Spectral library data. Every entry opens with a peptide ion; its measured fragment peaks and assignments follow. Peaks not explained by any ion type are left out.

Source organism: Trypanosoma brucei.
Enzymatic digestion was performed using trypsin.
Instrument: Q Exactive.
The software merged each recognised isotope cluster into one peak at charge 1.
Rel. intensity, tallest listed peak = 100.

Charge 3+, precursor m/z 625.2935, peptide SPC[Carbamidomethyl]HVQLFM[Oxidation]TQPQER
101.072 15 Imm-Q
102.056 11 Imm-E
104.054 8 Imm-M
110.072 18 Imm-H
120.081 52 Imm-F
175.120 23 y1
529.274 100 y4
581.245 13 b5
647.317 10 y10^2
657.334 15 y5
709.312 32 b6
758.380 35 y6
822.394 36 b7
841.417 15 y7-CH4SO
905.409 11 y7
969.462 17 b8
Match confidence: 99%

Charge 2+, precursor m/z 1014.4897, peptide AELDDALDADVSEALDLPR
157.133 13 internal AL-CO
173.092 15 a2
175.119 46 y1
185.129 28 internal AL
201.088 38 b2
272.173 40 y2
302.098 14 internal DDA
344.147 16 internal LDD
385.255 58 y3
415.185 18 internal LDDA
526.210 17 b5-H2O
613.363 11 y5
615.264 20 b6
684.404 19 y6
999.549 28 y9
1114.573 48 y10
1185.617 44 y11
1300.641 100 y12
1413.730 42 y13
Match confidence: 99%